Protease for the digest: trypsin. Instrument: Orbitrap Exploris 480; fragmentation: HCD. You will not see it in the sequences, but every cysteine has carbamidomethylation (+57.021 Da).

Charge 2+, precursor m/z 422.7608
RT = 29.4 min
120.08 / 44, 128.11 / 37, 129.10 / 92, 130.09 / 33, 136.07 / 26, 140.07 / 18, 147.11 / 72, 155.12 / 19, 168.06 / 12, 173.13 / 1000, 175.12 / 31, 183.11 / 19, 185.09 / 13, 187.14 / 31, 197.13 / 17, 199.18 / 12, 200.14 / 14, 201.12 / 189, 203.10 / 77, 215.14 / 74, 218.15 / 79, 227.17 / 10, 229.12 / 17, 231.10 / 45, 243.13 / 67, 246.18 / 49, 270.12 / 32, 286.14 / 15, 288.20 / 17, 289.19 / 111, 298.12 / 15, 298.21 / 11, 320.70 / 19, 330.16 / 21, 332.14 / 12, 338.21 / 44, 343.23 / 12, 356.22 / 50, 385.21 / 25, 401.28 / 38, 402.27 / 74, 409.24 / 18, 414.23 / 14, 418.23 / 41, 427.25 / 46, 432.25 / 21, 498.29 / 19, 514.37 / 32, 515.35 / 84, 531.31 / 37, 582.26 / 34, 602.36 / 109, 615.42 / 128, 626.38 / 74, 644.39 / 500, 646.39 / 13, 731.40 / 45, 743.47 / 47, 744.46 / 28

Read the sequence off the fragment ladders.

Precursor record: m/z 422.7608 | charge 2+ | neutral mass 843.507 Da.

With water plus a proton (19.018) as the starting point, the y ladder from the C-terminus reads:
y1 147.11: +128.09 = K
y2 218.15: +71.04 = A
y3 289.19: +71.04 = A
y4 402.27: +113.08 = L/I
y5 515.35: +113.08 = L/I
y6 644.39: +129.04 = E
y7 743.47: +99.08 = V
How far from the last y ion to MH+? 101.04 = T

The b ions, taken from the N-terminus, build up from a proton (1.007):
b2 201.12: +200.11 = perhaps L/I + S, or T + V (order unknown)
b3 330.16: +129.04 = E

So the match is TVELLAAK, and its mass works out to 843.507 Da. The ladders do not distinguish L from I.

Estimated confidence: 99%
What each peak is: y1-H2O+ 129.10, y1-NH3+ 130.09, y1+ 147.11, a2+ 173.13, b2-H2O+ 183.11, internal LL-CO 199.18, y2-H2O+ 200.14, b2+ 201.12, internal EL-CO 215.14, y2+ 218.15, internal LL 227.17, internal VE 229.12, internal EL 243.13, y3+ 289.19, internal LLA 298.21, b3+ 330.16, internal ELL-H2O 338.21, internal ELL 356.22, y4+ 402.27, internal ELLA 427.25, y5+ 515.35, y6-H2O+ 626.38, y6+ 644.39, y7+ 743.47